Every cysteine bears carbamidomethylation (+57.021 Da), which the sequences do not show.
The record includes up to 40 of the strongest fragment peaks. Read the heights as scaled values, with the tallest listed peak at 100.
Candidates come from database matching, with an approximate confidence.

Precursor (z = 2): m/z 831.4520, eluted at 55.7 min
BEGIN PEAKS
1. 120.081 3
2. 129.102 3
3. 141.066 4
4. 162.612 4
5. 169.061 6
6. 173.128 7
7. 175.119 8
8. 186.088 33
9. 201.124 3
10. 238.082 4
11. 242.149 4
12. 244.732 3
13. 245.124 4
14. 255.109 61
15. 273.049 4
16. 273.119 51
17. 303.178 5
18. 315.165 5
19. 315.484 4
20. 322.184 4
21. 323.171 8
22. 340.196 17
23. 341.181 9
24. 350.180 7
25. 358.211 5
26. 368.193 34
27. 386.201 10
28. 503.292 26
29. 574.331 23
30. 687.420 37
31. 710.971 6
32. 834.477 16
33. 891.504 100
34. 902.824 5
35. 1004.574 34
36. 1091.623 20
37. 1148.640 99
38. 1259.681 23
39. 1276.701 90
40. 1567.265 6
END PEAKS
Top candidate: ANSIQGSIGFLASLQR (confident, 99%)
Modifications: none; Formula: C72H120N22O23; Calculated mass: 1660.8897 Da; Error: -0.1 ppm; Backbone bonds with an ion: 13 of 15; Protein match: Probable helicase senataxin (SETX, Q7Z333); Species: Homo sapiens; Measured neutral mass: 1660.889 Da; Stretches of unproven order: A1-N2, S13-L14
Peak annotations: 175.119 y1; 303.178 y2; 503.292 y4; 574.331 y5; 687.420 y6; 834.477 y7; 891.504 y8; 1004.574 y9; 1091.623 y10; 1148.640 y11; 1276.701 y12; 186.088 b2; 273.119 b3; 386.201 b4; 1259.681 y12-NH3; 169.061 b2-NH3; 255.109 b3-H2O; 368.193 b4-H2O; 245.124 a3; 358.211 a4; 173.128 int(SI-CO); 201.124 int(SI); 242.149 int(IQ); 315.165 int(NSI); 120.081 imm(F)

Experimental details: The analysed material came from Homo sapiens. Peptides were produced with trypsin as the protease. Fragmentation: HCD.